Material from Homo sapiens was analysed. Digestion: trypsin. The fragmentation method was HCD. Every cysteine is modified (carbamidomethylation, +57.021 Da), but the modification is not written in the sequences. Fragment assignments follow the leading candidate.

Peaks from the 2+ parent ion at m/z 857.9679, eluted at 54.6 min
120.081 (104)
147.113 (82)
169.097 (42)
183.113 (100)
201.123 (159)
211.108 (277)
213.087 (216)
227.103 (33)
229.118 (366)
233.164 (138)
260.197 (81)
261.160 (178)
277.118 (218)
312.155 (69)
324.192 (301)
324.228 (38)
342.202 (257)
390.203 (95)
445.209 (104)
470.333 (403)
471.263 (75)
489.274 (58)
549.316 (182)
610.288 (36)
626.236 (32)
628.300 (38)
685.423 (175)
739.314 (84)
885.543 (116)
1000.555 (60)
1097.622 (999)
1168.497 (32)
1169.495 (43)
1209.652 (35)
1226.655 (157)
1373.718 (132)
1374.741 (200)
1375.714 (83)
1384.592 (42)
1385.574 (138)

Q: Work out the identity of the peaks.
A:
120.081,F immonium
147.113,y1
201.123,a2
211.108,b2-H2O
213.087,int PD
227.103,int EP
229.118,b2
233.164,int IF-CO
260.197,y2
261.160,int IF
277.118,int FE
324.192,b3-H2O
324.228,int PII
342.202,b3
390.203,int IFE
470.333,y4
471.263,b4-H2O
489.274,b4
549.316,y10(2+)
685.423,y6
885.543,y8
1000.555,y9
1097.622,y10
1209.652,y11-NH3
1226.655,y11
1373.718,y12

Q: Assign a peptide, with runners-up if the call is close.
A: (+42.01)-SVIFEPDSISQPIIK (prob. 99%)

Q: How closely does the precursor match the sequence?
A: A theoretical m/z of 857.9667 puts the error at +1.4 ppm.

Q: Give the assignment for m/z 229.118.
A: m/z 229.118 is labelled b2, which refers to the first 2 residues (SV), charge 1+.

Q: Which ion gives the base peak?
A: m/z: 1097.622 | Ion: y10 | Description: the last 10 residues (PDSISQPIIK), charge 1+

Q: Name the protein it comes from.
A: Protein FAN (NSMAF, Q92636), residues 62 to 76.